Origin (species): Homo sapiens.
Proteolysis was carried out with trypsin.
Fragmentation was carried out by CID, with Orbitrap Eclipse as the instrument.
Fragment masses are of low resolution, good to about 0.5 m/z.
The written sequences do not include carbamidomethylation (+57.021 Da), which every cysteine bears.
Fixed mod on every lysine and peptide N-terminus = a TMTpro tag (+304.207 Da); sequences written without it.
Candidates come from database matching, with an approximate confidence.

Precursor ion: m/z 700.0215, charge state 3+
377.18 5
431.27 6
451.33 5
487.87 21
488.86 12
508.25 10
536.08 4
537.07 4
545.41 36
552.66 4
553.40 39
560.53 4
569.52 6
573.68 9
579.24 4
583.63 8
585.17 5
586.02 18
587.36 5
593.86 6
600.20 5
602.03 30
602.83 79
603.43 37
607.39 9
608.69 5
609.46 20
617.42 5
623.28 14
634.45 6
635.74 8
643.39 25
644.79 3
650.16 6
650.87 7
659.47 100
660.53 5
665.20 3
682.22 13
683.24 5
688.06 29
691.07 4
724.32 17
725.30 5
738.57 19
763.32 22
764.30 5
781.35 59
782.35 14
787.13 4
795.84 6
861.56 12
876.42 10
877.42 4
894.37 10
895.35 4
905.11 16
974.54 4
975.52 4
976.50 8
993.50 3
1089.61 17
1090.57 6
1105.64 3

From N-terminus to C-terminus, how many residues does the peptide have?
Its length is 16 residues.

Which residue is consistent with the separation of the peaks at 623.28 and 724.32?
The residue mass of threonine (T) is 101.05, which matches the gap of 101.04.

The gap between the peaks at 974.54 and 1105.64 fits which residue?
The residue matching the gap of 131.10 is methionine (M), residue mass 131.04.

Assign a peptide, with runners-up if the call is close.
* AEENLLMVLGTDMSDR: 99%

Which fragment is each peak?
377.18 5 y3+
431.27 6 none
451.33 5 none
487.87 21 b6++
488.86 12 none
508.25 10 y4+
536.08 4 none
537.07 4 none
545.41 36 none
552.66 4 none
553.40 39 b7++
560.53 4 none
569.52 6 none
573.68 9 none
579.24 4 none
583.63 8 none
585.17 5 none
586.02 18 none
587.36 5 none
593.86 6 b8-H2O++
600.20 5 none
602.03 30 none
602.83 79 b8++
603.43 37 none
607.39 9 none
608.69 5 none
609.46 20 none
617.42 5 none
623.28 14 y5+
634.45 6 b3+
635.74 8 none
643.39 25 none
644.79 3 none
650.16 6 none
650.87 7 none
659.47 100 b9++
660.53 5 none
665.20 3 none
682.22 13 none
683.24 5 none
688.06 29 b10++
691.07 4 none
724.32 17 y6+
725.30 5 y6+ isotope
738.57 19 b11++
763.32 22 y7-H2O+
764.30 5 none
781.35 59 y7+
782.35 14 y7+ isotope
787.13 4 none
795.84 6 none
861.56 12 b5+ or b13++
876.42 10 y8-H2O+
877.42 4 none
894.37 10 y8+
895.35 4 y8+ isotope
905.11 16 b14++
974.54 4 b6+
975.52 4 none
976.50 8 y9-NH3+
993.50 3 y9+
1089.61 17 none
1090.57 6 none
1105.64 3 b7+

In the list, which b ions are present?
b3, b6, b7, b8, b9, b10, b11 and b14.

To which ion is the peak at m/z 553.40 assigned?
At m/z 553.40: b7++, corresponding to the first 7 residues (AEENLLM), charge 2+.